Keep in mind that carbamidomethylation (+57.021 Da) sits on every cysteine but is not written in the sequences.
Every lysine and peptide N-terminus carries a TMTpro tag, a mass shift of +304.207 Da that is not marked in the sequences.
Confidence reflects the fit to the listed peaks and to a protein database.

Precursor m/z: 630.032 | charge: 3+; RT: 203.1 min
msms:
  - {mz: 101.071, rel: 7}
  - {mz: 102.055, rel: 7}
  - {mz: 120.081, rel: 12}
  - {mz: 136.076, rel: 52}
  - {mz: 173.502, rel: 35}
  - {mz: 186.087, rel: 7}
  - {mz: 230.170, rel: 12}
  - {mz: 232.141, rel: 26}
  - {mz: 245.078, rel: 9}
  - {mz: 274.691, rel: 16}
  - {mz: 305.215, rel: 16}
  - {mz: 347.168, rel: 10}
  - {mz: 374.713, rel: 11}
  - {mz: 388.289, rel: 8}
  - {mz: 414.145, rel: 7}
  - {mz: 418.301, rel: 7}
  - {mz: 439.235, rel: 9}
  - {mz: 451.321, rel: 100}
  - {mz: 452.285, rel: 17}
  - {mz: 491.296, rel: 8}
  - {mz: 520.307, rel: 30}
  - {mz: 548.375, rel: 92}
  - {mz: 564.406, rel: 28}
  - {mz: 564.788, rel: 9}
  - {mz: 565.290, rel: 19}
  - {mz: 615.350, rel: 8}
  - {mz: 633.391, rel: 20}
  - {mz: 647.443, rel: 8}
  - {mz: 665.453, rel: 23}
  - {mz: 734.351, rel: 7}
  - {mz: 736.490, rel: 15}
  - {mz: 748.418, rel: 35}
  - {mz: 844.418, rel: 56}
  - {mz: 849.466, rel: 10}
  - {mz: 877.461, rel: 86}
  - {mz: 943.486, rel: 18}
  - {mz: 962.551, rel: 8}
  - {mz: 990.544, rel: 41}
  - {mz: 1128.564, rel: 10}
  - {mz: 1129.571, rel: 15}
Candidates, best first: {"FYNDVQGLVPK": 0.99}
Calculated mass: 1887.0751 Da
Explained intensity: 46%
Cleavages seen: 8 of 10
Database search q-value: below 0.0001
Source protein: Protein RRP5 homolog (Pdcd11, Q6NS46)
Protein positions: 561-571
Taxon: Mus musculus
Precursor neutral mass: 1887.074 Da
Order taken from the database: N3-D4, Q6-G7
Explained peaks: 101.071 is imm. Q; 120.081 is imm. F; 136.076 is imm. Y; 186.087 is internal-QG; 274.691 is y2^2; 305.215 is intact tag; 451.321 is y1; 452.285 is b1; 548.375 is y2; 615.350 is b2; 647.443 is y3; 844.418 is b4; 943.486 is b5; 1128.564 is b7

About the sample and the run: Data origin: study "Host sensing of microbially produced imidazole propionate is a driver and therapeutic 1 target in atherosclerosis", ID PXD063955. Source organism: Mus musculus. The sample was digested using trypsin. Instrument used: Orbitrap Fusion. Fragmentation used: HCD.